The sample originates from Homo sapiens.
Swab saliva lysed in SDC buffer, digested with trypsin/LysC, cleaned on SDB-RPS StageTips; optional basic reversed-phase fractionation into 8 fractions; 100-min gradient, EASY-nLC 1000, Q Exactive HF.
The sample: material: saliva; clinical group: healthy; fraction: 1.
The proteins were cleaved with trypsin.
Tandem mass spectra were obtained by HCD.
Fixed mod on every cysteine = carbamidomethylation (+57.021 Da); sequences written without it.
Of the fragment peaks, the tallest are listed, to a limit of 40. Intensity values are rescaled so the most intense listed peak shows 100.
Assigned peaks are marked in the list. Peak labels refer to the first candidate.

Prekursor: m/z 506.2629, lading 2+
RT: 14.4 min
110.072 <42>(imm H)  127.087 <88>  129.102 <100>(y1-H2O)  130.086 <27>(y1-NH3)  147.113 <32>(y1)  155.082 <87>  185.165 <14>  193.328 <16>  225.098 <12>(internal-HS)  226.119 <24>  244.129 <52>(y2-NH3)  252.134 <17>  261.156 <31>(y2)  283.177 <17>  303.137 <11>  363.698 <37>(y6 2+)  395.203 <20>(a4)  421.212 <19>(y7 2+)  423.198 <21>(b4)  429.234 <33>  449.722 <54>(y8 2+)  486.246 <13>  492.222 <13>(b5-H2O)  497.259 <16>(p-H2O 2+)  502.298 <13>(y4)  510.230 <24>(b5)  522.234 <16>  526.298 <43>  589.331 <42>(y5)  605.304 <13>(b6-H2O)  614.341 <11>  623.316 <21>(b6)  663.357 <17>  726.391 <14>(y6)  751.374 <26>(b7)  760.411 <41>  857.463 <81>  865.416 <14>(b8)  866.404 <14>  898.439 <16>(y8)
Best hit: LGDHSLQNK 99%
Mods: none
Elemental formula: C42H70N14O15
Mass error: -3.2 ppm
Cleavages seen: 8 of 8
Measured neutral mass: 1010.511 Da
Order not shown by the fragments: none